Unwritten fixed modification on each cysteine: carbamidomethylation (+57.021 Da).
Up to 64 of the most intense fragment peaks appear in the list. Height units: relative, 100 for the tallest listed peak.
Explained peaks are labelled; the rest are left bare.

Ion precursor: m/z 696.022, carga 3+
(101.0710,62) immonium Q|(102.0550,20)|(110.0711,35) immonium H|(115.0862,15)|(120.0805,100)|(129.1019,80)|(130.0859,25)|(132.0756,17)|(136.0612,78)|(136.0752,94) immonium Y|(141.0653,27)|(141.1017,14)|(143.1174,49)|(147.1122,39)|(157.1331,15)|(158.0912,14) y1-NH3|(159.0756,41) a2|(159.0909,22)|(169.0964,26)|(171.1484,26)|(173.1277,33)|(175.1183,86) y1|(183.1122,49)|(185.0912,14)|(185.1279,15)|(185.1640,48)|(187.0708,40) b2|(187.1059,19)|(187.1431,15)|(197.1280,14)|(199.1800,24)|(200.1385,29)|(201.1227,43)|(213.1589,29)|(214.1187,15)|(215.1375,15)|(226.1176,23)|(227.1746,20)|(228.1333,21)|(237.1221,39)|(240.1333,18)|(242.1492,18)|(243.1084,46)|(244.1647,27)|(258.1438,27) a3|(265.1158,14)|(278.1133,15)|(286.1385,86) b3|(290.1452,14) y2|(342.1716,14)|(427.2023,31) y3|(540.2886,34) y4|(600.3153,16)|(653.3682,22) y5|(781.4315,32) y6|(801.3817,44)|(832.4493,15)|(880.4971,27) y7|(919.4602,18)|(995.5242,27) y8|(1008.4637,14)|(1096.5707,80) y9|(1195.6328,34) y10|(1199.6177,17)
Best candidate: ADVVTYNQVTDVQILHDR
Probability correct: 0.99
Modifications: none | Formula: C90H144N26O31 | Monoisotopic mass: 2085.0491 Da | Bonds covered: 12 of 17 | Observed mass: 2085.044 Da | Stretches of unproven order: A1-D2, V4-Q8

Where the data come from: Enzyme: trypsin. Mass spectrometer Q Exactive HF, fragmentation HCD.